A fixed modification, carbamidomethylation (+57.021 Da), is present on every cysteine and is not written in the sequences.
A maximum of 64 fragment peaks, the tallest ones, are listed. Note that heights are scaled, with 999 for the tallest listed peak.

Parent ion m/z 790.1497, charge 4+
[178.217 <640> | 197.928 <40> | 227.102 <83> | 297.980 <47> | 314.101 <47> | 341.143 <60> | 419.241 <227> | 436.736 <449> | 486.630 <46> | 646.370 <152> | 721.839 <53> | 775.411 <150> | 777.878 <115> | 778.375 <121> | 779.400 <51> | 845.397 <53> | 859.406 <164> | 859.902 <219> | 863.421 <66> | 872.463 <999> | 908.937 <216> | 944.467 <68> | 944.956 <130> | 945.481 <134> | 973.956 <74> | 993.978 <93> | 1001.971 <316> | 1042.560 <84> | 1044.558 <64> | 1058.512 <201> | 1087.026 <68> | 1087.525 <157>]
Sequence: AVPYQK(+114.04)FEAHPNDLYVEGLPENIPFR, probability 0.90
Elemental formula: C146H213N37O42
Monoisotopic mass: 3156.5669 Da
Mass error: +0.9 ppm
Explained intensity: 49%
Backbone bonds with an ion: 7 of 25
Source protein: General transcription factor II-I (GTF2I, P78347)
Protein positions: 489-514
Species: Homo sapiens
Precursor neutral mass: 3156.570 Da
Order taken from the database: A1-Y15, V16-E17, N22-I23, P24-R26
Assignments:
[178.217 <640> [?] | 197.928 <40> [?] | 227.102 <83> [internal PE] | 297.980 <47> [?] | 314.101 <47> [?] | 341.143 <60> [?] | 419.241 <227> [y_3] | 436.736 <449> [y_7^2] | 486.630 <46> [?] | 646.370 <152> [y_5] | 721.839 <53> [?] | 775.411 <150> [y_6] | 777.878 <115> [?] | 778.375 <121> [?] | 779.400 <51> [?] | 845.397 <53> [?] | 859.406 <164> [?] | 859.902 <219> [?] | 863.421 <66> [?] | 872.463 <999> [y_7] | 908.937 <216> [?] | 944.467 <68> [b_15^2] | 944.956 <130> [?] | 945.481 <134> [?] | 973.956 <74> [?] | 993.978 <93> [?] | 1001.971 <316> [?] | 1042.560 <84> [y_9] | 1044.558 <64> [?] | 1058.512 <201> [b_17^2] | 1087.026 <68> [b_18^2] | 1087.525 <157> [b_18^2 iso1]]

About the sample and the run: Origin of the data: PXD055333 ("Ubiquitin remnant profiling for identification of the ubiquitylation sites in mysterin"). Sample from Homo sapiens. Recorded for this sample: strain: HEK293T; material: cells; extract: K-ε-GG ubiquitin remnant peptide enrichment. The digest was prepared with trypsin. Data were collected with HCD fragmentation on Orbitrap Fusion Lumos.